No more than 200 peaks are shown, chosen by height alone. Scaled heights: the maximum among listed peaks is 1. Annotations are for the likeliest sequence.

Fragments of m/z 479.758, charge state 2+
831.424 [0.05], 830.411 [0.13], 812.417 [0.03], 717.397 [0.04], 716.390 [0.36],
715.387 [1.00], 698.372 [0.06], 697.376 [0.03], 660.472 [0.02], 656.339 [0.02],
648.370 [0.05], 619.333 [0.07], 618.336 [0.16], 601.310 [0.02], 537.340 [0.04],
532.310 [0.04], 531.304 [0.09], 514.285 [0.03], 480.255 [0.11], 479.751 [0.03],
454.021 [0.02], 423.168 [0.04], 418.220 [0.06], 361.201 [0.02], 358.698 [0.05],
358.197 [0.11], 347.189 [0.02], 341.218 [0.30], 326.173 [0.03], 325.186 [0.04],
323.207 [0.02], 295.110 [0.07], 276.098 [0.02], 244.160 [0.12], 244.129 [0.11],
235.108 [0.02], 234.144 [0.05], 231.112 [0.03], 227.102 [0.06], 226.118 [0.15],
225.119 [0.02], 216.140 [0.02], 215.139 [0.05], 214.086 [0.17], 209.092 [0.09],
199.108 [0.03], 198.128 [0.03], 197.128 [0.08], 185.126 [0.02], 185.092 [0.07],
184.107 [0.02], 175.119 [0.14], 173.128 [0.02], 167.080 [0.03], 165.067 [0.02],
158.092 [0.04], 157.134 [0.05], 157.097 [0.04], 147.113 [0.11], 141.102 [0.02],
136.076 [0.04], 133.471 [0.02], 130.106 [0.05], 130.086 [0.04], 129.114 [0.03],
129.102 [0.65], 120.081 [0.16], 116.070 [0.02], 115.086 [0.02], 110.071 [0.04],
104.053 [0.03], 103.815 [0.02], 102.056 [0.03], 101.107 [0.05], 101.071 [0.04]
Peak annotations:
m/z 175.119: y1 +R
m/z 361.201: y2 +W
m/z 418.220: y3 +G
m/z 531.304: y4 +L
m/z 618.336: y5 +S
m/z 715.387: y6 +P
m/z 358.197: y6++
m/z 830.411: y7 +D
m/z 244.129: b2 +KD
m/z 158.092: y1-NH3
m/z 601.310: y5-NH3
m/z 697.376: y6-H2O
m/z 226.118: b2-H2O
m/z 227.102: b2-NH3
m/z 101.107: a1
m/z 157.097: int PS-CO
m/z 167.080: int PS-H2O
m/z 185.092: int PS
m/z 129.114: Imm-R
m/z 358.698: y6++ iso1
m/z 532.310: y4 iso1
m/z 716.390: y6 iso1
m/z 717.397: y6 iso2
Hits:
#1 KDPSLGWR: 99%
Molecular formula: C43H67N13O12 | Calculated monoisotopic mass: 957.5032 Da | Bonds covered: 7 of 7 | Protein's organism: Cupriavidus metallidurans

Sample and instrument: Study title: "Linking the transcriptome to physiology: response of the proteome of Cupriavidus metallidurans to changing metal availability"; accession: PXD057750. Biological source: Cupriavidus metallidurans CH34. Conditions of this sample: medium: Tris-buffered mineral salt medium with sodium gluconate. Proteolytic enzyme: trypsin. Fragmentation by HCD; spectra measured on Orbitrap Exploris 480.